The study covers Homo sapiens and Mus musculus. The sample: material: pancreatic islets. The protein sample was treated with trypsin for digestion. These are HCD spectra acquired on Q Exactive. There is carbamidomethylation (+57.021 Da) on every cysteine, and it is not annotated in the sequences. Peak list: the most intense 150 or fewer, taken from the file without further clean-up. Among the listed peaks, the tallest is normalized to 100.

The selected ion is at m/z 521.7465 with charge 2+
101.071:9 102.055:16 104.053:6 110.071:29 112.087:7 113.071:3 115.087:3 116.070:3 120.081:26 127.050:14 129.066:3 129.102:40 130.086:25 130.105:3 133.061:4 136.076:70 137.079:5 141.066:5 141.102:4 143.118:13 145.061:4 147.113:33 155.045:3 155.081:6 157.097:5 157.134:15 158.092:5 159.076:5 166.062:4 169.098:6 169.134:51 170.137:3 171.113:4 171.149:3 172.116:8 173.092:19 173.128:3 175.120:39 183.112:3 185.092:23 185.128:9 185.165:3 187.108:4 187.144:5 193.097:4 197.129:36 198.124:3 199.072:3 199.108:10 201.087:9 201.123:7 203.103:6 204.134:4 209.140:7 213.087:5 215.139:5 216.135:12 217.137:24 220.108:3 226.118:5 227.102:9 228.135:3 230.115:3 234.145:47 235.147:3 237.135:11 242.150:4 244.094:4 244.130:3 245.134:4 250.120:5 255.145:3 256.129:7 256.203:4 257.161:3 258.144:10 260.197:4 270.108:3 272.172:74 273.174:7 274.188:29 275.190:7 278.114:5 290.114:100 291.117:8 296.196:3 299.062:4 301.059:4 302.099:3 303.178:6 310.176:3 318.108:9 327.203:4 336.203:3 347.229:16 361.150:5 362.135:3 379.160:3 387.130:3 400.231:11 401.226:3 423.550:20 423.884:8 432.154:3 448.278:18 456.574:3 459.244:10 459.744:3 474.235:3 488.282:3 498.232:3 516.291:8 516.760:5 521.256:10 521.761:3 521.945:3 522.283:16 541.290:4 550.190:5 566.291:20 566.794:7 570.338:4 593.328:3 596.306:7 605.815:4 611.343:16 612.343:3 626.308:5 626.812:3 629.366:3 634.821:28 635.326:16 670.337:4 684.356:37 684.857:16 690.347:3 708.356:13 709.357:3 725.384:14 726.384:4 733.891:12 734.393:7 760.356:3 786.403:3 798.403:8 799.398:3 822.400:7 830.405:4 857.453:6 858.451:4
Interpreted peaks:
y1 +K	147.113
y2 +S	234.145
y3 +L	347.229
y4 +T	448.278
y5 +Y	611.343
y6 +N	725.384
b2 +D(-18.01)G	155.045
b3 +Y	318.108
b4 +N	432.154
y1-H2O	129.102
y1-NH3	130.086
y2-H2O	216.135
y5-H2O	593.328
y6-NH3	708.356
a2	127.050
a3	290.114
int NYT-H2O	361.150
int NYT	379.160
imm(Y)	136.076
y1-H2O iso1	130.105
imm(Y) iso1	137.079
y2 iso1	235.147
a3 iso1	291.117
y5 iso1	612.343
y6-NH3 iso1	709.357
y6 iso1	726.384
Best match: D(-18.01)GYNYTLSK
Probability: 0.85
Other contenders: none in contention
Monoisotopic mass: 1041.4767 Da | Error: +1.7 ppm | Bonds covered: 7 of 8 | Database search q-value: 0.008 | Measured neutral mass: 1041.478 Da | Residues whose order the peaks leave open: D1-G2